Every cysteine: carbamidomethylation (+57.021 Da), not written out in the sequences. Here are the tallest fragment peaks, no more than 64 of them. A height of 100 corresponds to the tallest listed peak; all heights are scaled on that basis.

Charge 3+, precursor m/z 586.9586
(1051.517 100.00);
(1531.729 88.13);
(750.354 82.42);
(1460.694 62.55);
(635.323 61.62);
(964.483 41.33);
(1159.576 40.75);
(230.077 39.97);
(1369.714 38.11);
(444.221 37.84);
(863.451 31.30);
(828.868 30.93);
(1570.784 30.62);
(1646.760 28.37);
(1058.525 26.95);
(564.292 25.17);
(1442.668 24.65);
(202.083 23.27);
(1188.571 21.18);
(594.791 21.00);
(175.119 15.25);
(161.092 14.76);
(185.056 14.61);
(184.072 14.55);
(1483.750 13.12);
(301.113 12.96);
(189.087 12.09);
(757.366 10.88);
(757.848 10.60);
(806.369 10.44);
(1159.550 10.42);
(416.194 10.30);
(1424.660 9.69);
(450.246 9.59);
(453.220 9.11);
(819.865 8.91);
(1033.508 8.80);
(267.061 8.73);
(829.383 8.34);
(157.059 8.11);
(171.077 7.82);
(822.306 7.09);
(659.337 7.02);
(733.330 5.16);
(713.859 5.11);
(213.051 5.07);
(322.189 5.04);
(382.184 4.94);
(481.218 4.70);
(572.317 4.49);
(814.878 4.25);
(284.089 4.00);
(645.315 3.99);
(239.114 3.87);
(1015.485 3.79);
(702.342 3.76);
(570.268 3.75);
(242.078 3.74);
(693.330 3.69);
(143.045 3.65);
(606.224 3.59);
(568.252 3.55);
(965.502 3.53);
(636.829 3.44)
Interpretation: TSSGGPLTGDNSIKPGDR (prob. 99%)
Chemical formula: C71H119N23O29
Calculated monoisotopic mass: 1757.8544 Da
Mass error: -0.2 ppm
Intensity explained: 24%
Bonds covered: 10 of 17
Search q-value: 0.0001
Measured neutral mass: 1757.854 Da
Interpreted peaks: 161.092: a2, 171.077: b2-H2O, 175.119: y1, 184.072: internal SGG-H2O, 189.087: b2, 202.083: internal SGG, 444.221: y4, 572.317: y5, 636.829: y12^2, 713.859: y14^2, 1058.525: y10, 1159.576: y11, 1369.714: y13, 1483.750: y15, 1570.784: y16

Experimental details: The study's record names Spodoptera frugiperda and Trichoplusia ni. Sample conditions: strain: High Five; material: cells; extract: tryptic peptides, high pH reversed-phase prefractionated; method: MaxQuant Andromeda peak list, HCD FTMS. Digestion was done with trypsin. Where isotope peaks gave a fragment's charge, it was converted to its singly charged m/z.